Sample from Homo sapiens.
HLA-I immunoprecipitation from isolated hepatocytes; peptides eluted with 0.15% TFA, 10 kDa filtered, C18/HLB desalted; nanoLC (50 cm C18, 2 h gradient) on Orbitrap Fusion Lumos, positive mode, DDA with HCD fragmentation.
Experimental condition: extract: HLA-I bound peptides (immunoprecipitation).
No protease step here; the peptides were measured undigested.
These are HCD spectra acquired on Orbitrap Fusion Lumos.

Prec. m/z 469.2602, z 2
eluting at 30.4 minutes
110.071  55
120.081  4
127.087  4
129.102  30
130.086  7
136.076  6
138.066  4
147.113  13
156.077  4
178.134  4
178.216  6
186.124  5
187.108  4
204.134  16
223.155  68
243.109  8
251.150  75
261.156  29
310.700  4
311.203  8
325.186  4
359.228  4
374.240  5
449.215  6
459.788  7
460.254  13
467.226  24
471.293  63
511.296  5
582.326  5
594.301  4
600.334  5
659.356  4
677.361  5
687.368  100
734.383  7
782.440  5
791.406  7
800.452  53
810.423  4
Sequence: HLSEPLGGK
Confidence: 99%
Modified residues: none
Chemical formula: C41H68N12O13
Calculated mass: 936.5029 Da
Matched intensity: 89%
Source protein: Deaminated glutathione amidase (NIT1, Q86X76)
Protein positions: 100-108
Taxon: Homo sapiens
Precursor neutral mass: 936.506 Da
Order not shown by the fragments: none
Annotation:
687.37 y7
251.15 b2
223.16 a2
471.29 y5
110.07 imm(H)
800.45 y8
129.10 y1-H2O
261.16 y3
467.23 b4
204.13 y2
460.25 precursor-H2O++
147.11 y1
734.38 b7
130.09 y1-NH3
791.41 b8
449.22 b4-H2O
677.36 b6
374.24 y4
600.33 y6
782.44 y8-H2O
186.12 y2-H2O
582.33 y6-H2O
187.11 y2-NH3
659.36 b6-H2O
325.19 internal PLGG